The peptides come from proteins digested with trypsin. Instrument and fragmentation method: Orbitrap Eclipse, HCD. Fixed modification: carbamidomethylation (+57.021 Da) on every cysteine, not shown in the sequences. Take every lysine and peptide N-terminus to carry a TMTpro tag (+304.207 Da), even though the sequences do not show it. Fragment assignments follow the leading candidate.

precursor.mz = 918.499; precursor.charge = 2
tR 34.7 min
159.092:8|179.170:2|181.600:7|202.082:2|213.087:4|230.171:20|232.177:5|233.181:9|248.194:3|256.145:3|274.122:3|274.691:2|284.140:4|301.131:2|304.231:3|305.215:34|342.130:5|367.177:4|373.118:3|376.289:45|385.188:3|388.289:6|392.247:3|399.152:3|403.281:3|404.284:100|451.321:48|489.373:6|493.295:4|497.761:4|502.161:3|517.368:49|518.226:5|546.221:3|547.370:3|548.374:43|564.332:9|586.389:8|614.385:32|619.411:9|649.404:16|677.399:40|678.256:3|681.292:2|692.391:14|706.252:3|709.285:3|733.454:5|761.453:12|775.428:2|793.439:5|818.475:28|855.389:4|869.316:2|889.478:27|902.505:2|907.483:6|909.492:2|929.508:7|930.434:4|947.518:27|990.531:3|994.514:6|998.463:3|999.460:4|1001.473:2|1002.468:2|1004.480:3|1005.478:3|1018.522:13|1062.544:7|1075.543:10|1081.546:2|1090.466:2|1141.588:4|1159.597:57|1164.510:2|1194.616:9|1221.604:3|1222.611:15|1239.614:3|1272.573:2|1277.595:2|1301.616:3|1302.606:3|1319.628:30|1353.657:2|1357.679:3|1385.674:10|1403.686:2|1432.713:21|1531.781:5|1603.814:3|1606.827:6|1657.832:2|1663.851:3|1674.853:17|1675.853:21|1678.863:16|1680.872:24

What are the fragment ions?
[(213.087, "int PD"), (274.122, "int IC"), (305.215, "whole tag"), (342.130, "int PDE"), (373.118, "int CPD"), (376.289, "a1"), (399.152, "int PDEG"), (404.284, "b1"), (451.321, "y1"), (489.373, "a2"), (502.161, "int CPDE"), (517.368, "b2"), (546.221, "int PDEGF"), (614.385, "y2"), (649.404, "a3"), (677.399, "b3"), (709.285, "int PDEGFY"), (761.453, "y3"), (818.475, "y4"), (889.478, "b5"), (909.492, "prec-18(2+)"), (929.508, "y5-18"), (947.518, "y5"), (990.531, "a6"), (1018.522, "b6"), (1062.544, "y6"), (1075.543, "b7"), (1141.588, "y7-18"), (1159.597, "y7"), (1194.616, "a8"), (1222.611, "b8"), (1301.616, "y8-18"), (1302.606, "y8-17"), (1319.628, "y8"), (1357.679, "a9"), (1385.674, "b9"), (1432.713, "y9")]

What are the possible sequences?
VICPDEGFYK [99%]

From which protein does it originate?
NEDD8-conjugating enzyme Ubc12 (Ube2m, P61082), residues 63 to 72.